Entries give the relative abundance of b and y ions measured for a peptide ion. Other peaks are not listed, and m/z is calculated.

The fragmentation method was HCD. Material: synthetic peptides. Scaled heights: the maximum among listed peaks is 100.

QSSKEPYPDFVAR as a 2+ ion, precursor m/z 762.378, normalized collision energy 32
175.119, 6 <y1>
216.098, 5 <b2>
246.156, 2 <y2>
303.130, 1 <b3>
345.224, 1 <y3>
431.225, 2 <b4>
492.293, 16 <y4>
560.267, 5 <b5>
607.320, 1 <y5>
611.317, 1 <y10 2+>
698.349, 2 <y12 2+>
704.373, 18 <y6>
867.436, 5 <y7>
964.489, 100 <y8>
1093.531, 19 <y9>
1221.626, 4 <y10>
1308.658, 5 <y11>

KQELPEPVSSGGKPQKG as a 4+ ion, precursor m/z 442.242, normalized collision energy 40
204.134, 28 <y2>
215.126, 4 <y4 2+>
257.161, 13 <b2>
298.674, 4 <b5 2+>
332.193, 3 <y3>
336.195, 7 <y7 2+>
347.861, 3 <y11 3+>
379.711, 10 <y8 2+>
386.203, 27 <b3>
423.227, 18 <y9 2+>
429.246, 58 <y4>
472.762, 5 <y10 2+>
499.287, 100 <b4>
521.288, 9 <y11 2+>
557.341, 4 <y5>
576.798, 1 <b11 2+>
596.340, 11 <b5>
614.362, 6 <y6>
671.383, 17 <y7>
725.383, 18 <b6>
758.416, 16 <y8>
845.448, 45 <y9>
944.516, 9 <y10>

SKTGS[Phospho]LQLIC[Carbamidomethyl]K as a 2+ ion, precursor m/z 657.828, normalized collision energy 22
147.113, 23 <y1>
216.134, 97 <b2>
307.143, 99 <y2>
420.228, 33 <y3>
533.312, 30 <y4>
661.370, 17 <y5>
774.454, 23 <y6>
782.344, 14 <b7>
895.428, 25 <b8>
941.453, 14 <y7>
998.474, 19 <y8>
1008.513, 42 <b9>
1099.522, 100 <y9>
1168.543, 14 <b10>

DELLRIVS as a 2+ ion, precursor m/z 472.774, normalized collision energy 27
106.050, 14 <y1>
205.118, 8 <y2>
245.077, 73 <b2>
314.177, 15 <b5 2+>
350.739, 3 <y6 2+>
358.161, 12 <b3>
370.719, 5 <b6 2+>
474.303, 25 <y4>
587.388, 76 <y5>
627.346, 41 <b5>
700.472, 100 <y6>
740.430, 59 <b6>
839.499, 21 <b7>

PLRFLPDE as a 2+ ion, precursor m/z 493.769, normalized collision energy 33
148.060, 30 <y1>
211.144, 4 <b2>
257.660, 3 <b4 2+>
263.087, 17 <y2>
314.202, 19 <b5 2+>
360.140, 68 <y3>
362.729, 14 <b6 2+>
367.245, 17 <b3>
420.242, 22 <b7 2+>
445.243, 8 <y7 2+>
473.224, 2 <y4>
514.314, 24 <b4>
627.398, 100 <b5>
776.394, 10 <y6>
839.477, 31 <b7>
889.478, 32 <y7>

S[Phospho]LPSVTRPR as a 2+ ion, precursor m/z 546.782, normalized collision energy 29
175.119, 2 <y1>
272.172, 5 <y2>
314.698, 1 <y5 2+>
358.214, 2 <y6 2+>
406.741, 100 <y7 2+>
463.283, 31 <y8 2+>
529.320, 4 <y4>
628.389, 3 <y5>
715.421, 6 <y6>
812.474, 9 <y7>

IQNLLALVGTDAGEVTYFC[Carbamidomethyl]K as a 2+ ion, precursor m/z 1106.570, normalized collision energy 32
242.150, 42 <b2>
307.143, 30 <y2>
356.193, 100 <b3>
454.212, 36 <y3>
469.277, 40 <b4>
617.275, 28 <y4>
653.398, 29 <b6>
718.323, 49 <y5>
766.482, 10 <b7>
817.391, 19 <y6>
1003.455, 22 <y8>
1074.492, 20 <y9>
1189.519, 20 <y10>
1290.567, 22 <y11>
1347.589, 87 <y12>
1446.657, 39 <y13>
1559.741, 35 <y14>
1630.778, 35 <y15>
1743.862, 15 <y16>